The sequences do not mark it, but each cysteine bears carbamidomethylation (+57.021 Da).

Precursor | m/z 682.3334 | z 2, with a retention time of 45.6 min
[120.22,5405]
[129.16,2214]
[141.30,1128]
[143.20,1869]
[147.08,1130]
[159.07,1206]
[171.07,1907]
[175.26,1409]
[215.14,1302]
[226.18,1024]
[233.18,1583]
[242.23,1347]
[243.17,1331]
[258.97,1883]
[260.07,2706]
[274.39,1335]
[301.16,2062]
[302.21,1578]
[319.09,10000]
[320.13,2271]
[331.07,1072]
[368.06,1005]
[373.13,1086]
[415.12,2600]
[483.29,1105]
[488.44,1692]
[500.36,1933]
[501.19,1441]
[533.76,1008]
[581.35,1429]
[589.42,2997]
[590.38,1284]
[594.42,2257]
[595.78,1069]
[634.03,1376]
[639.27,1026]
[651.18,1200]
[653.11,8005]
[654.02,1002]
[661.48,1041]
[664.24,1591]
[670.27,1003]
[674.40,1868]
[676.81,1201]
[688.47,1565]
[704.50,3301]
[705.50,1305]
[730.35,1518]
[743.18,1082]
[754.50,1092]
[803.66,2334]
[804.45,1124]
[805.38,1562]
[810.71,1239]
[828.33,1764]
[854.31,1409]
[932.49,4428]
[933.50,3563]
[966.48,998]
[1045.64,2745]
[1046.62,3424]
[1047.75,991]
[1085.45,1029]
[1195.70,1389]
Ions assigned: 319.09 = b_3; 120.22 = immonium F; 932.49 = y_8; 704.50 = y_6; 589.42 = y_5; 1045.64 = y_9; 803.66 = y_7; 301.16 = b_3-H2O; 488.44 = y_4; 175.26 = y_1; 705.50 = y_6 isotope; 590.38 = y_5 isotope
Candidate: NGFIEVDTGQQR
Confidence: secure
Mods: none
Formula: C57H90N18O21
Precursor error: -0.4 ppm
Intensity explained: 31%
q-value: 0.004
Observed mass: 1362.652 Da

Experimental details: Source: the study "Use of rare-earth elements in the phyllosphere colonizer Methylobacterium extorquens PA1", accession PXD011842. Organism of origin: Methylorubrum extorquens PA1. Sample details: strain: PA1; material: bacterial cells. For digestion, trypsin was used. Spectra from Orbitrap Fusion, fragmentation method HCD. Fragment tolerance: 0.5 m/z.